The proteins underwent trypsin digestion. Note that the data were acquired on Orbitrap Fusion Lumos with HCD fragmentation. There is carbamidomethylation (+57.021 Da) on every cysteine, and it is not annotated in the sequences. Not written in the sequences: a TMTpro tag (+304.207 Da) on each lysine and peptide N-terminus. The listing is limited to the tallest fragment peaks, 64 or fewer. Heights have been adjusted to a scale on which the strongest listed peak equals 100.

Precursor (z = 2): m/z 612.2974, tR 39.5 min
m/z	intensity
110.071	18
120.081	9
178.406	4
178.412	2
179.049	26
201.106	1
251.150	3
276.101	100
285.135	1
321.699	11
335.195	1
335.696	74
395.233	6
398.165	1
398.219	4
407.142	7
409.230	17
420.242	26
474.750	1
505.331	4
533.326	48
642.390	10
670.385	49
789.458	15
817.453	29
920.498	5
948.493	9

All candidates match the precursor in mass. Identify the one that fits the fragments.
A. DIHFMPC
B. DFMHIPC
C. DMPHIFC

Select A (DIHFMPC). Matching b and y ions: 10 for A, 5 for B and 2 for C.

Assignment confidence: near certain, 99%
Ion assignments: 276.10 y2+, 670.39 b3+, 533.33 b2+, 817.45 b4+, 179.05 y1+, 420.24 b1+, 110.07 H immonium, 409.23 b4++, 789.46 a4+, 642.39 a3+, 120.08 F immonium, 948.49 b5+, 407.14 y3+, 920.50 a5+, 398.22 int IHF, 505.33 a2+, 251.15 int IH, 474.75 b5++, 285.14 int HF